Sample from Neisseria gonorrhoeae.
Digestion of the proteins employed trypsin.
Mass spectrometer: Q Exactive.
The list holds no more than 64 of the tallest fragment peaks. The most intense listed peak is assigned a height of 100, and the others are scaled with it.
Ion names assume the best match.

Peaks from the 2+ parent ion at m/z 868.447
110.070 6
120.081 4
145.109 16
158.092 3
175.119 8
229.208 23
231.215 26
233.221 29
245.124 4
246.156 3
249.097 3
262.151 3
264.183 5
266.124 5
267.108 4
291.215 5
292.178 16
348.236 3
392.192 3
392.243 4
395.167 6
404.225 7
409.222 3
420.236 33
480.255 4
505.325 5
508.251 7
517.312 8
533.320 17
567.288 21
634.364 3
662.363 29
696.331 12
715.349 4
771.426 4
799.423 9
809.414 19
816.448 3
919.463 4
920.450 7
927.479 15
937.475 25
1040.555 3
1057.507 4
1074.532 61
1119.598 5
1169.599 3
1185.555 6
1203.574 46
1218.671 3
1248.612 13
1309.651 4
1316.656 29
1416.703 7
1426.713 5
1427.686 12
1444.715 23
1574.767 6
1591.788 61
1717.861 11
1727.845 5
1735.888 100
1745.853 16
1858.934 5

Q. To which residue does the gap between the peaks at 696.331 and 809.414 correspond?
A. Difference 113.083, in line with leucine or isoleucine (L/I) (residue mass 113.084).

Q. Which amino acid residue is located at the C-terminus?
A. Arginine (R)

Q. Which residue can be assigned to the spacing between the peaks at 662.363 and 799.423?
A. The residue matching the gap of 137.060 is histidine (H), residue mass 137.059.

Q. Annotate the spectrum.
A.
- y1 +R, 175.119
- y2 +S, 262.151
- y3 +F, 409.222
- y4 +A, 480.255
- y5 +S, 567.288
- y6 +E, 696.331
- y7 +I, 809.414
- y8 +Q, 937.475
- y9 +H, 1074.532
- y10 +E, 1203.574
- y11 +I, 1316.656
- y12 +Q, 1444.715
- b1 +(itraq4)-F, 292.178
- b2 +Q, 420.236
- b3 +I, 533.320
- b4 +E, 662.363
- b5 +H, 799.423
- b6 +Q, 927.479
- b7 +I, 1040.555
- b8 +E, 1169.599
- y1-17, 158.092
- y2-17, 245.124
- y3-17, 392.192
- y8-18, 919.463
- y8-17, 920.450
- y9-17, 1057.507
- y10-18, 1185.555
- y12-18, 1426.713
- y12-17, 1427.686
- a1, 264.183
- a2, 392.243
- a3, 505.325
- a4, 634.364
- a5, 771.426
- p, 1735.888
- int(EH-18), 249.097
- int(HQ), 266.124
- int(EH), 267.108
- int(EHQ), 395.167
- int(QIEH), 508.251
- imm. H, 110.070
- imm. F, 120.081
- cleaved tag, 145.109

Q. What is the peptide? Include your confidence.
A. (itraq4)-FQIEHQIESAFSR (confidence 99%)